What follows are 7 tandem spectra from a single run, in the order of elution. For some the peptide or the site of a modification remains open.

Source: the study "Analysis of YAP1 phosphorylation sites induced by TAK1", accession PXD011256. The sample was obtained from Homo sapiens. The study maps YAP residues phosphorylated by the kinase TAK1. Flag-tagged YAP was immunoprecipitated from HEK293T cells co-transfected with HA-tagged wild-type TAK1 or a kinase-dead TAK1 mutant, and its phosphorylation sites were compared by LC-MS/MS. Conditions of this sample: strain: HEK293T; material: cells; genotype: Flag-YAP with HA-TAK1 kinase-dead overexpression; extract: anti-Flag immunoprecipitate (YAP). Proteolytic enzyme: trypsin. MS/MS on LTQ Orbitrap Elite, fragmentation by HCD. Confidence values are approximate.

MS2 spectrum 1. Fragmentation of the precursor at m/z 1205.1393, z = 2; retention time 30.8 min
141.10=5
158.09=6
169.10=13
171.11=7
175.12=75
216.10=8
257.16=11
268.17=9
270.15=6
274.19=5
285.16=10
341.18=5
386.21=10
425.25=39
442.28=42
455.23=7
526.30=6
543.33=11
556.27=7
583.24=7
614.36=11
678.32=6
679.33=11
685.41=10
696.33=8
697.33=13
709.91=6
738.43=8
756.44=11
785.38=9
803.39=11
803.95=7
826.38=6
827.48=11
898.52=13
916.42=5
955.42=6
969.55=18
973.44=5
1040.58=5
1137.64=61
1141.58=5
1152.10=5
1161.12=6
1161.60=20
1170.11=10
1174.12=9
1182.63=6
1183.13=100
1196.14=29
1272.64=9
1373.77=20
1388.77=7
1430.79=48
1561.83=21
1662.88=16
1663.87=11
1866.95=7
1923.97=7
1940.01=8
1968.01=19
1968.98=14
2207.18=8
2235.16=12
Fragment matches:
* 175.12 = y1
* 274.19 = y2
* 442.28 = y4
* 543.33 = y5
* 614.36 = y6
* 756.44 = y8
* 827.48 = y9
* 898.52 = y10
* 969.55 = y11
* 1040.58 = y12
* 1137.64 = y13
* 709.91 = y15²⁺
* 738.43 = y16²⁺
* 803.95 = y17²⁺
* 171.11 = b2
* 285.16 = b3
* 386.21 = b4
* 803.39 = b8
* 1272.64 = b12
* 1866.95 = b20
* 1968.01 = b21
* 2235.16 = b24
* 158.09 = y1-NH3
* 425.25 = y4-NH3
* 526.30 = y5-NH3
* 455.23 = b5-H2O
* 556.27 = b6-H2O
* 785.38 = b8-H2O
* 916.42 = b9-H2O
* 973.44 = b10-H2O
* 257.16 = a3
* 1940.01 = a21
* 2207.18 = a24
* 1196.14 = prec-H2O²⁺
* 141.10 = int(PA-CO)
* 169.10 = int(PA)
* 216.10 = int(NT)
* 268.17 = int(PAV)
* 270.15 = int(ATP)
* 341.18 = int(AATP)
Ranked matches:
1. VANTSTQTMGPR[Dimethyl]PAAAAAAATPAVR	probable
Error: +1.9 ppm
Stretches of unproven order: V1-A2, S5-T8, P11-R12, P22-A23

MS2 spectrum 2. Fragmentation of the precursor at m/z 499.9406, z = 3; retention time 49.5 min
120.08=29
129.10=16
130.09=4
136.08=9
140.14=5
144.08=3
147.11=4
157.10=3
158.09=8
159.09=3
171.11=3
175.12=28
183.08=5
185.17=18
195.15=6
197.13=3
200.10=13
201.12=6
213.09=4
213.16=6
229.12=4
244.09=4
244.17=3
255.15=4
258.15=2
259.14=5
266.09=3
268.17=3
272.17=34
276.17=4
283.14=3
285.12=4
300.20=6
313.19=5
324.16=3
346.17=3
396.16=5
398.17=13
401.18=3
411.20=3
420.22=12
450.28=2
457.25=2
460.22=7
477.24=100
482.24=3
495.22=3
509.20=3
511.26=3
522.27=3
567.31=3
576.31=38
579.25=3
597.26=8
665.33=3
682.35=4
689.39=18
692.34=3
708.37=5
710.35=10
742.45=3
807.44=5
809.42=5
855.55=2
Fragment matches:
* 175.12 = y1
* 276.17 = y2
* 420.22 = y4
* 477.24 = y5
* 576.31 = y6
* 689.39 = y7
* 482.24 = b4
* 597.26 = b5
* 710.35 = b6
* 809.42 = b7
* 158.09 = y1-NH3
* 259.14 = y2-NH3
* 346.17 = y3-NH3
* 460.22 = y5-NH3
* 579.25 = b5-H2O
* 692.34 = b6-H2O
* 682.35 = a6
* 129.10 = int(VG-CO)
* 157.10 = int(VG)
* 185.17 = int(IV-CO)
* 201.12 = int(DI-CO)
* 213.16 = int(IV)
* 229.12 = int(DI)
Ranked matches:
1. SQIH[Oxidation]DIVLVGGSTR	likely

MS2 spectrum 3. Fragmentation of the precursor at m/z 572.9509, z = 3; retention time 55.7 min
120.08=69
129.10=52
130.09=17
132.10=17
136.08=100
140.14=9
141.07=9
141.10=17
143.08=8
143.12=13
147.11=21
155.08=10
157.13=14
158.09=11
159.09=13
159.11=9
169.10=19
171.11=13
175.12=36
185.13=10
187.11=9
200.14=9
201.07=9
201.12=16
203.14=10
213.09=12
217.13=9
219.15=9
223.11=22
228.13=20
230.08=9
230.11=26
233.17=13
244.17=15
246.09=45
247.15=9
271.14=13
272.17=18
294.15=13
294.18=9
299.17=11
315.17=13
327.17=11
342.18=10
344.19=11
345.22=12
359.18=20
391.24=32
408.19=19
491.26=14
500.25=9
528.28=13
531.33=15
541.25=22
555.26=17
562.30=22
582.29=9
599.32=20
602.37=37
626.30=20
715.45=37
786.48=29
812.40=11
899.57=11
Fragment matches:
* 147.11 = y1
* 294.15 = y2
* 408.19 = y3
* 555.26 = y4
* 626.30 = y5
* 187.11 = b2
* 528.28 = b5
* 599.32 = b6
* 129.10 = y1-H2O
* 130.09 = y1-NH3
* 344.19 = y3-CH4SO
* 562.30 = y5-CH4SO
* 812.40 = y7-CH4SO
* 169.10 = b2-H2O
* 582.29 = b6-NH3
* 159.11 = a2
* 299.17 = int(NAL)
* 315.17 = int(SAK[Formyl])
* 342.18 = int(AK[Formyl]N)
* 120.08 = imm F
* 136.08 = imm Y
Ranked matches:
1. VSAK[Formyl]NALESYAFNM[Oxidation]K	likely
2. [Formyl]-VSAKNALESYAFNM[Oxidation]K	unlikely

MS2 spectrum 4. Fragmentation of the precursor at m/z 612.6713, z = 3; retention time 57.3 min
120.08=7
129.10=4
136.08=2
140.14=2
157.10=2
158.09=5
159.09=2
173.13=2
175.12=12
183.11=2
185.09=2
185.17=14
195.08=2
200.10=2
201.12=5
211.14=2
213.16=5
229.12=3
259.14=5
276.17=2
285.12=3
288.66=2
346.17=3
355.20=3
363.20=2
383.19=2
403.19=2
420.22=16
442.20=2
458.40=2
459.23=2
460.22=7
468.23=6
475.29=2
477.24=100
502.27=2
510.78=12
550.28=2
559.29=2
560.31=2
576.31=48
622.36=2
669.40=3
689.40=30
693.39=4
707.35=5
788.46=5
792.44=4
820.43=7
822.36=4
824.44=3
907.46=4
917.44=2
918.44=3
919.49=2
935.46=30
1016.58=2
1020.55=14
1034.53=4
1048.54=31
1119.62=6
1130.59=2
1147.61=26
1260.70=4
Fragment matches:
* 175.12 = y1
* 276.17 = y2
* 363.20 = y3
* 420.22 = y4
* 477.24 = y5
* 576.31 = y6
* 288.66 = y6²⁺
* 689.40 = y7
* 788.46 = y8
* 229.12 = b2
* 1048.54 = b9
* 1147.61 = b10
* 1260.70 = b11
* 158.09 = y1-NH3
* 259.14 = y2-NH3
* 346.17 = y3-NH3
* 403.19 = y4-NH3
* 459.23 = y5-H2O
* 460.22 = y5-NH3
* 559.29 = y6-NH3
* 1130.59 = b10-NH3
* 201.12 = a2
* 1020.55 = a9
* 1119.62 = a10
* 129.10 = int(VG-CO)
* 157.10 = int(VG)
* 185.17 = int(VL-CO)
* 200.10 = int(AQ)
* 213.16 = int(VL)
Ranked matches:
1. LDK[Formyl]AQIHDVVLVGGSTR	probable
Error: +1.1 ppm
Stretches of unproven order: L1-D2, K3-V9

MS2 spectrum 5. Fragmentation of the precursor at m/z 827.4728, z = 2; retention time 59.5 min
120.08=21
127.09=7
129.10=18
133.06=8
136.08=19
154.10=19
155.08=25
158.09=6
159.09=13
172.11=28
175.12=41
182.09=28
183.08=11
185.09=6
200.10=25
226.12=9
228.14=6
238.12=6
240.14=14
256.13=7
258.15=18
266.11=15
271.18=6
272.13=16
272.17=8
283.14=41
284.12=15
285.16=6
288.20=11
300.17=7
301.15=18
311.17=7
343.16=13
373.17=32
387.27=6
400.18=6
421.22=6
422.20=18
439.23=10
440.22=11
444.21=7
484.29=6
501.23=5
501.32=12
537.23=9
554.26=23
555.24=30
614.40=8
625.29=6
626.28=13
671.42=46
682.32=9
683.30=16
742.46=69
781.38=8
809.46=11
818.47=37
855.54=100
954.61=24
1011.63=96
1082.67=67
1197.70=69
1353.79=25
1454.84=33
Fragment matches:
* 175.12 = y1
* 288.20 = y2
* 387.27 = y3
* 501.32 = y4
* 614.40 = y5
* 671.42 = y6
* 742.46 = y7
* 855.54 = y8
* 954.61 = y9
* 1011.63 = y10
* 1082.67 = y11
* 1197.70 = y12
* 1353.79 = y13
* 1454.84 = y14
* 200.10 = b2
* 301.15 = b3
* 158.09 = y1-NH3
* 271.18 = y2-NH3
* 484.29 = y4-NH3
* 182.09 = b2-H2O
* 183.08 = b2-NH3
* 283.14 = b3-H2O
* 284.12 = b3-NH3
* 439.23 = b4-H2O
* 440.22 = b4-NH3
* 554.26 = b5-H2O
* 555.24 = b5-NH3
* 625.29 = b6-H2O
* 626.28 = b6-NH3
* 682.32 = b7-H2O
* 683.30 = b7-NH3
* 781.38 = b8-H2O
* 172.11 = a2
* 818.47 = prec-H2O²⁺
* 228.14 = int(LN)
* 240.14 = int(TK[Formyl]-H2O)
* 258.15 = int(TK[Formyl])
* 272.13 = int(K[Formyl]D)
* 285.16 = int(GLN)
* 343.16 = int(K[Formyl]DA)
* 373.17 = int(TK[Formyl]D)
* 400.18 = int(K[Formyl]DAG)
* 444.21 = int(ATK[Formyl]D)
Ranked matches:
1. QATK[Formyl]DAGVIAGLNVLR	probable
Error: +6.1 ppm
Stretches of unproven order: Q1-A2

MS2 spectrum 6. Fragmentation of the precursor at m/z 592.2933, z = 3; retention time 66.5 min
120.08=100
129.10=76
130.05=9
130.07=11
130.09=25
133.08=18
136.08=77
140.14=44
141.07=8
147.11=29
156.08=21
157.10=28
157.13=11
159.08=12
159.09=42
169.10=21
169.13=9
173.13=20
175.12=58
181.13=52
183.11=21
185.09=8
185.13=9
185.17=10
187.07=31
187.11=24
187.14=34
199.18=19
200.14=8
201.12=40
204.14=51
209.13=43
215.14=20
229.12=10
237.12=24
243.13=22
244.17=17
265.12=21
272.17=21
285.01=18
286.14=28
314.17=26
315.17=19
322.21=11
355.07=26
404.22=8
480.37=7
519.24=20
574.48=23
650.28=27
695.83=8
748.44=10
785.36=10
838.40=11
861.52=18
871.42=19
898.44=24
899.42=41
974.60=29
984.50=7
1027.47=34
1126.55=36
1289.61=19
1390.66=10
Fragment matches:
* 147.11 = y1
* 204.14 = y2
* 404.22 = y4
* 519.24 = y5
* 650.28 = y6
* 1027.47 = y9
* 1126.55 = y10
* 1289.61 = y11
* 1390.66 = y12
* 695.83 = y12²⁺
* 838.40 = y15²⁺
* 157.10 = b2
* 286.14 = b3
* 899.42 = b8
* 130.09 = y1-NH3
* 187.11 = y2-NH3
* 315.17 = y3-H2O
* 129.10 = a2
* 871.42 = a8
* 136.08 = imm Y
Ranked matches:
1. VGEVTYVELLMDAEGK with a sodium ion in place of a proton (+21.982 Da); the site is not settled	probable

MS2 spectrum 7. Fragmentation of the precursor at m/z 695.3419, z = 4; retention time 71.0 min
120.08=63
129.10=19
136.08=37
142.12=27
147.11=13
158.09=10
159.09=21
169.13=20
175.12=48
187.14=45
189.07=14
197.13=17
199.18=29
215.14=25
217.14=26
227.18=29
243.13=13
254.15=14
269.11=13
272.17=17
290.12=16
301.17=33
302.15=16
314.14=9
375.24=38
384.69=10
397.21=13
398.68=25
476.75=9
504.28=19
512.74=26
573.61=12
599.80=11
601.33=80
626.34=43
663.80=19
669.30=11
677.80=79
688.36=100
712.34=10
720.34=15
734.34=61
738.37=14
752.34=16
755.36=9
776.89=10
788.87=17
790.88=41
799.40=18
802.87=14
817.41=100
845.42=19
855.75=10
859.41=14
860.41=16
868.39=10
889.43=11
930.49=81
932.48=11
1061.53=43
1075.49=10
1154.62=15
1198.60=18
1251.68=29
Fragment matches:
* 175.12 = y1
* 375.24 = y3
* 504.28 = y4
* 601.33 = y5
* 301.17 = y5²⁺
* 688.36 = y6
* 817.41 = y7
* 930.49 = y8
* 1061.53 = y9
* 1198.60 = y10
* 599.80 = y10²⁺
* 1075.49 = y18²⁺
* 215.14 = b2
* 859.41 = b15²⁺
* 158.09 = y1-NH3
* 799.40 = y7-H2O
* 197.13 = b2-H2O
* 254.15 = b3-H2O
* 187.14 = a2
* 189.07 = int(GM)
* 199.18 = int(LL-CO)
* 227.18 = int(LL)
* 243.13 = int(LE)
* 269.11 = int(HM)
* 290.12 = int(TGM)
* 302.15 = int(GML)
* 314.14 = int(ESP)
Ranked matches:
1. ITGMLLEIDNSELLHMLESPESLR with a calcium ion in place of two protons (+37.947 Da); the site is not settled	possible